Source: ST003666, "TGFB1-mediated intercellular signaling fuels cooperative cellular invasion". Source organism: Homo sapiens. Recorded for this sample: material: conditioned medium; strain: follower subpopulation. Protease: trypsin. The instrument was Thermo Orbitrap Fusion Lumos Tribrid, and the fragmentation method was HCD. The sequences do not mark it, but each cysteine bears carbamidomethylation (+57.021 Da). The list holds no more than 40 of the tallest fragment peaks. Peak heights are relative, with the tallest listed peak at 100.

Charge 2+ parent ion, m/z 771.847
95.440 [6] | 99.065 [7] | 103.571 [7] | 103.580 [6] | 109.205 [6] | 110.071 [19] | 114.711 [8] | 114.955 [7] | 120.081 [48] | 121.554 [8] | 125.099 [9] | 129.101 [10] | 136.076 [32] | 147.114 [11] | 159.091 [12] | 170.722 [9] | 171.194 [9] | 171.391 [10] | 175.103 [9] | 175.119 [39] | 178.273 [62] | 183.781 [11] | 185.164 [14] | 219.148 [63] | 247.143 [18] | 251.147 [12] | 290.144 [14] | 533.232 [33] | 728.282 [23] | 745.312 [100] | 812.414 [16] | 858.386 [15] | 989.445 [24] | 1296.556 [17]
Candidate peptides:
1. FVGSYMIPDNEDR (secure)
Mods: none | Elemental formula: C67H99N17O23S | Monoisotopic mass: 1541.6820 Da | Bonds covered: 7 of 12 | Protein: Semaphorin-3E (SEMA3E, O15041) | Residues: 227-239 | Organism: Homo sapiens | Measured neutral mass: 1541.679 Da
Fragment matches: 175.119 y1; 290.144 y2; 533.232 y4; 745.312 y6; 858.386 y7; 989.445 y8; 1296.556 y11; 247.143 b2; 728.282 y6-17; 219.148 a2; 120.081 imm(F); 136.076 imm(Y)